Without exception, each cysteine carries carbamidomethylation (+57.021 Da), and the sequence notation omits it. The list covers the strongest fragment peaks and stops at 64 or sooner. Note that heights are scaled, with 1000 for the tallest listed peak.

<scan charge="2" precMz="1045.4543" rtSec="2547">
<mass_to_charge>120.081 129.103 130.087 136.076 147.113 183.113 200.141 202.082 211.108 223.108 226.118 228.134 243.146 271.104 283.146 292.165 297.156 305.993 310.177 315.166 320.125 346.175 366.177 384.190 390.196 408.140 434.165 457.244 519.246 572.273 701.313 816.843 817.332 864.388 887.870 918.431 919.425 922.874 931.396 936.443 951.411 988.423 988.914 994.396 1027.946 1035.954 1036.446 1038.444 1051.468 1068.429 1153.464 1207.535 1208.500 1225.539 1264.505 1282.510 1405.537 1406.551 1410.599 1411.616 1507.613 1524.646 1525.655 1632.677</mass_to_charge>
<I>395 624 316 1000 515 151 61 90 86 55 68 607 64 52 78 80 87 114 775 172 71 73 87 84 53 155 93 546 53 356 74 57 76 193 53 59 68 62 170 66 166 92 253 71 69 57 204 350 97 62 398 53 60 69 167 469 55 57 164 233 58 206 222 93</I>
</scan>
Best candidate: INSSYNKEDSSYEDFYK with an M+1 precursor (probable, 90%)
Modifications: none | Formula: C92H129N21O35 | Neutral mass: 2088.894 Da (M+1 peak) | Order not shown by the fragments: S4-Y5
What each peak is:
y1	147.113
y2	310.177
y3	457.244
y4	572.273
y5	701.313
y6	864.388
y7	951.411
y8	1038.444
y9	1153.464
y10	1282.510
y11	1410.599
y12	1524.646
y14²⁺	887.870
y15²⁺	931.396
y16²⁺	988.423
b2	228.134
b3	315.166
b8	936.443
b9	1051.468
b11	1225.539
b14	1632.677
b14²⁺	816.843
y1-H2O	129.103
y1-NH3	130.087
y2-H2O	292.165
y10-H2O	1264.505
y12-NH3	1507.613
y15-NH3²⁺	922.874
b2-NH3	211.108
b3-H2O	297.156
b4-H2O	384.190
b8-H2O	918.431
b8-NH3	919.425
b11-H2O	1207.535
b11-NH3	1208.500
a2	200.141
precursor-H2O²⁺	1035.954
precursor-NH3²⁺	1036.446
internal-NS	202.082
internal-NK	243.146
internal-YED	408.140
imm. F	120.081
imm. Y	136.076
y12 13C	1525.655

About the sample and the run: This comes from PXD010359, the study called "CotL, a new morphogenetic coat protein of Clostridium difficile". Organism(s): Clostridioides difficile 630. The study characterises CotL, a spore coat protein of Clostridioides difficile needed for assembly of the spore coat and exosporium. Shotgun proteomics of purified spores was used to identify spore proteins. Only one run, from strain 630 spores, is deposited here. Digested with trypsin. Fragmentation by HCD; spectra measured on Q Exactive HF.